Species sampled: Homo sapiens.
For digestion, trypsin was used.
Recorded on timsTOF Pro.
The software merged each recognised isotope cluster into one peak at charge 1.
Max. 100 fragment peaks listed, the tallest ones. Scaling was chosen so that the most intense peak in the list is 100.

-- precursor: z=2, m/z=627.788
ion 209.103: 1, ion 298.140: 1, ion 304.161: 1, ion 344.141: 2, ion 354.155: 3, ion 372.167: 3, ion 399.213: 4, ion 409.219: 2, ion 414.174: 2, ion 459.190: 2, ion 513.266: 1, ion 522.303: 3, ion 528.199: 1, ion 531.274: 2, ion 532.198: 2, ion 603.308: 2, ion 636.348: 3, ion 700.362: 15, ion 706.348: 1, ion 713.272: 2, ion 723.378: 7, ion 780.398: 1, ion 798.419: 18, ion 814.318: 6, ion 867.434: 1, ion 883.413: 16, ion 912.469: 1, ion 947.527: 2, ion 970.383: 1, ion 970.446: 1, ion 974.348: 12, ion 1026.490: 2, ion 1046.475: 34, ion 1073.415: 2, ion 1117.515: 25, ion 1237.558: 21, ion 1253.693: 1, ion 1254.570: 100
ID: HAYC[+57.0215]SNLSFR, probability 0.99
PTMs: carbamidomethylation on C4 | Chemical formula: C54H79N17O16S | Explained intensity: 66% | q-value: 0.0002 | Taxon: Homo sapiens | Residues whose order the peaks leave open: S8-R10
Assigned peaks: y3 at 409.219, y4 at 522.303, y5 at 636.348, y6 at 723.378, y7 at 883.413, y8 at 1046.475, y9 at 1117.515, b2 at 209.103, b3 at 372.167, b4 at 532.198, y6-NH3 at 706.348, b3-H2O at 354.155, precursor at 1254.570